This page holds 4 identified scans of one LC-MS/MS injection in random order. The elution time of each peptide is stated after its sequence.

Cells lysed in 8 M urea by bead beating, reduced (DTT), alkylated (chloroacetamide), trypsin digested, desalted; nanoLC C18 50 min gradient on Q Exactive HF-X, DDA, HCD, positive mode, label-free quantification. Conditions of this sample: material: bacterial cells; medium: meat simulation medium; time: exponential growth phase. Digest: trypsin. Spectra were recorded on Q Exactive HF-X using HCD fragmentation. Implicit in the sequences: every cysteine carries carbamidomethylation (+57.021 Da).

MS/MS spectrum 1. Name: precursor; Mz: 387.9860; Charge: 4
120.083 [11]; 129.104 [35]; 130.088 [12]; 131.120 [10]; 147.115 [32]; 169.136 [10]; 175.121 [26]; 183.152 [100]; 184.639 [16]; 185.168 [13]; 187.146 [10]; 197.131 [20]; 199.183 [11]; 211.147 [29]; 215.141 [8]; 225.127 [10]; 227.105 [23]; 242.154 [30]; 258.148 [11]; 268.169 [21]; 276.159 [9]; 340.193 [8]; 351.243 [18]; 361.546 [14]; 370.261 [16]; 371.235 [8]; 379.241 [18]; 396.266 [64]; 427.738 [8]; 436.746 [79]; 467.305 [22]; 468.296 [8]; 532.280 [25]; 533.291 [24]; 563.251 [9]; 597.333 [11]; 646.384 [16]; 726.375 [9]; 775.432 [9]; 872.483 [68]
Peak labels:
147.12  y1
276.16  y2
646.38  y5
775.43  y6
872.48  y7
436.75  y7^2+
361.55  y9^3+
396.27  b4
467.31  b5
129.10  y1-18
130.09  y1-17
258.15  y2-18
427.74  y7-18^2+
379.24  b4-17
169.14  internal PV-28
183.15  internal PI-28
197.13  internal PV
211.15  internal PI
227.11  internal PE
268.17  internal APV
340.19  internal IPE
371.24  internal EIK
597.33  internal PEIKE
726.38  internal PEIKEE
Best match: KAPVAPIPEIKEEK
P(correct): 99%
Elution time: 36.7 minutes

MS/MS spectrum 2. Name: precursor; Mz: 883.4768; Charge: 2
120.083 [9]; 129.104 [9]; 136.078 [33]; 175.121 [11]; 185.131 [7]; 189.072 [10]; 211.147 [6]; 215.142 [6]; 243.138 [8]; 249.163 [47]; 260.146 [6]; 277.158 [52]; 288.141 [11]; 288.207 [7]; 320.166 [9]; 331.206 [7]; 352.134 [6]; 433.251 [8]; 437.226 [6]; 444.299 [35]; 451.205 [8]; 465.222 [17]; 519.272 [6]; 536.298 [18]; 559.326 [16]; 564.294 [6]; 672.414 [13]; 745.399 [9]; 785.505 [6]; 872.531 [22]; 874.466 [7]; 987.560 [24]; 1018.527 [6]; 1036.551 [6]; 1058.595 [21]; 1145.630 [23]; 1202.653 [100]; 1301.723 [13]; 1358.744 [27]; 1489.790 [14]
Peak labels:
175.12  y1
288.21  y2
444.30  y4
559.33  y5
672.41  y6
785.51  y7
872.53  y8
987.56  y9
1058.60  y10
1145.63  y11
1202.65  y12
1301.72  y13
1358.74  y14
1489.79  y15
745.40  y15^2+
277.16  b2
465.22  b4
564.29  b5
249.16  a2
437.23  a4
536.30  a5
874.47  precursor-18^2+
189.07  internal MG
288.14  internal MGV
136.08  imm. Y
Best match: YLMGVGSADSLIDGVIR
P(correct): 99%
Elution time: 61.3 minutes

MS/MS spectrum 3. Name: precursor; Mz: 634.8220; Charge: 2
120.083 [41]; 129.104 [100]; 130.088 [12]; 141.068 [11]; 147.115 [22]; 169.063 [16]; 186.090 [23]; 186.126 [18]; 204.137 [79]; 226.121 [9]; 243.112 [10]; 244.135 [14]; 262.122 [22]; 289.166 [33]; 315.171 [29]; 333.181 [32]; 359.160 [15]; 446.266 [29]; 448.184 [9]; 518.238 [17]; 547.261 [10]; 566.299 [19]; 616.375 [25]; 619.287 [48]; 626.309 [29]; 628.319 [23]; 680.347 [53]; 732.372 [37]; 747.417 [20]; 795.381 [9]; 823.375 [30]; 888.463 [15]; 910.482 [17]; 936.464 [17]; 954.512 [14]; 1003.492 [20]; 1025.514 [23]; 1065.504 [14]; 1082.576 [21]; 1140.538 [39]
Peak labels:
147.12  y1
204.14  y2
333.18  y3
446.27  y4
616.38  y6
747.42  y7
910.48  y8
1025.51  y9
1140.54  y10
244.14  b2
359.16  b3
823.38  b7
936.46  b8
1065.50  b9
129.10  y1-18
130.09  y1-17
186.13  y2-18
315.17  y3-18
226.12  b2-18
795.38  a7
626.31  precursor-17^2+
Best match: KDDYMGIIEGK
P(correct): 99%
Elution time: 44.2 minutes

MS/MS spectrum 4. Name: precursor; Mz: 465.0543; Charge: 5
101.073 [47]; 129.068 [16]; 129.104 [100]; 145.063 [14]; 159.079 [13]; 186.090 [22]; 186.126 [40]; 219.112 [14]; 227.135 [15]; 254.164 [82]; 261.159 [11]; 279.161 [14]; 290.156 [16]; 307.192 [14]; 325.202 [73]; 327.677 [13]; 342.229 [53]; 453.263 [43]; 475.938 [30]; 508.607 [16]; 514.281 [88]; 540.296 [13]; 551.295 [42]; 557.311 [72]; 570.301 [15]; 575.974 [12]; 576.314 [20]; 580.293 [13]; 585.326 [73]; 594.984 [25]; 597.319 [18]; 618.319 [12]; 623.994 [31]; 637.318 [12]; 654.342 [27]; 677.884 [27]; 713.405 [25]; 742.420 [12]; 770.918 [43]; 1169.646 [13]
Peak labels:
261.16  y2
557.31  y5
279.16  y5^2+
1169.65  y11
585.33  y11^2+
677.88  y13^2+
713.41  y14^2+
475.94  y14^3+
254.16  b2
325.20  b3
453.26  b4
227.14  b4^2+
540.30  b5
597.32  b6
654.34  b7
327.68  b7^2+
129.10  y1-18
576.31  y11-18^2+
307.19  b3-18
580.29  b6-17
290.16  b6-18^2+
637.32  b7-17
129.07  internal AG
145.06  internal SG
159.08  internal TG
186.09  internal GQ
186.13  internal GK
101.07  imm. Q
Best match: RPAQSGGQNAGKPTQTGKPAQNK
P(correct): 99%
Elution time: 19.4 minutes